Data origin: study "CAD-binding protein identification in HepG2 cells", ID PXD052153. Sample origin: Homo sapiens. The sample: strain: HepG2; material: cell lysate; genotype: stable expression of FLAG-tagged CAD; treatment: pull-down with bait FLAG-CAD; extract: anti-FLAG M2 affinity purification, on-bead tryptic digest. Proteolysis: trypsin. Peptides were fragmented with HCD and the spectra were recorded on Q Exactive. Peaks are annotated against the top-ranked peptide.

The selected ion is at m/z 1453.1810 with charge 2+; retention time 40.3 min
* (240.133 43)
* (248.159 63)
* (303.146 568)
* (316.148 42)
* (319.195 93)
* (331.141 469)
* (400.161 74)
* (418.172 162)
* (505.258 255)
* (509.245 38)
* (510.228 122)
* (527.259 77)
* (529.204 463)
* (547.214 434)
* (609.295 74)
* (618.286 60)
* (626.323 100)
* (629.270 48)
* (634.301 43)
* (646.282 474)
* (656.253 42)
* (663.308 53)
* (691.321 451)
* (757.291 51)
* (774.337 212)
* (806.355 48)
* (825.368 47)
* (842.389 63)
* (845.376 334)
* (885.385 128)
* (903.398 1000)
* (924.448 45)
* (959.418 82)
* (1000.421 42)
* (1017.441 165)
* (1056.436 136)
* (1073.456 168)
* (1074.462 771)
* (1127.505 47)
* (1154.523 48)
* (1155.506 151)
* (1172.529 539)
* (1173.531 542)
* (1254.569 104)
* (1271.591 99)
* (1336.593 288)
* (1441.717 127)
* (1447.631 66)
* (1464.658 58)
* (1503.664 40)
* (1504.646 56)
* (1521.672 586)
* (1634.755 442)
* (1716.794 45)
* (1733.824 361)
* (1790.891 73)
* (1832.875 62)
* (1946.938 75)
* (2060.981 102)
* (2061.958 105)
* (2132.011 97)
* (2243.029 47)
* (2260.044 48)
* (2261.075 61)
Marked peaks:
| m/z | ion |
|---|---|
| 903.398 | y(9) |
| 1074.462 | y(11) |
| 1521.672 | y(15) |
| 303.146 | a(2) |
| 1173.531 | y(12) |
| 1172.529 | b(10) |
| 646.282 | b(5) |
| 331.141 | b(2) |
| 529.204 | b(4)-H2O |
| 691.321 | y(7) |
| 1634.755 | y(16) |
| 547.214 | b(4) |
| 1733.824 | y(17) |
| 845.376 | b(7) |
| 1336.593 | y(13) |
| 505.258 | y(5) |
| 774.337 | b(6) |
| 1073.456 | b(9) |
| 1017.441 | y(10) |
| 418.172 | b(3) |
| 1155.506 | b(10)-NH3 |
| 1056.436 | b(9)-NH3 |
| 885.385 | y(9)-H2O |
| 1254.569 | b(11)-NH3 |
| 2060.981 | y(20) |
| 1271.591 | b(11) |
| 2132.011 | y(21) |
| 319.195 | y(3) |
| 959.418 | b(8) |
| 1946.938 | y(19) |
| 400.161 | b(3)-H2O |
| 1447.631 | y(14)-NH3 |
| 248.159 | y(2) |
| 1832.875 | y(18) |
| 618.286 | a(5) |
| 1464.658 | y(14) |
| 1504.646 | y(15)-NH3 |
| 806.355 | y(8) |
| 1154.523 | b(10)-H2O |
| 2243.029 | y(22)-NH3 |
| 1716.794 | y(17)-NH3 |
| 634.301 | y(6) |
| 1000.421 | y(10)-NH3 |
| 316.148 | internal SEV |
| 1503.664 | y(15)-H2O |
Likeliest peptide: [+57.0215]-C[+57.0215]ISEVQANNVVLGQYVGNPDGEGEATK, favoured, 75%
Precursor neutral mass: 2904.347 Da